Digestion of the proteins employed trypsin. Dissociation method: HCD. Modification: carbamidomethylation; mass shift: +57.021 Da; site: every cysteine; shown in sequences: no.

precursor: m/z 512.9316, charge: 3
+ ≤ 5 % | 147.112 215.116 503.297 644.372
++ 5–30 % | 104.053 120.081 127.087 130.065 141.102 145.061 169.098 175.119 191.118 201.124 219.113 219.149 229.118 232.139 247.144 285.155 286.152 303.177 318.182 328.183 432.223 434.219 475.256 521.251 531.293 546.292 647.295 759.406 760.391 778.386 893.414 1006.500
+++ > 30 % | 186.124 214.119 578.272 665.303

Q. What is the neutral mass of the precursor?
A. That works out to 1535.773 Da: (m/z − 1.00728) × 3.

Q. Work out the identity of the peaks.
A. 175.119 y1 +R | 232.139 y2 +G | 303.177 y3 +A | 434.219 y4 +M | 521.251 y5 +S | 578.272 y6 +G | 665.303 y7 +S | 778.386 y8 +I | 893.414 y9 +D | 1006.500 y10 +I | 214.119 b2 +NV | 285.155 b3 +A | 432.223 b4 +F | 531.293 b5 +V | 644.372 b6 +I | 759.406 b7 +D | 215.116 y2-NH3 | 286.152 y3-NH3 | 647.295 y7-H2O | 186.124 a2 | 503.297 a5 | 145.061 int. SG | 191.118 int. AF-CO | 201.124 int. IS | 219.113 int. AF | 219.149 int. FV-CO | 229.118 int. ID | 247.144 int. FV | 318.182 int. VAF | 328.183 int. VID | 475.256 int. FVID | 104.053 immonium M | 120.081 immonium F

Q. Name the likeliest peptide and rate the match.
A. {"NVAFVIDISGSMAGR": "99%"}

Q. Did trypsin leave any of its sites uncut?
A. No missed sites.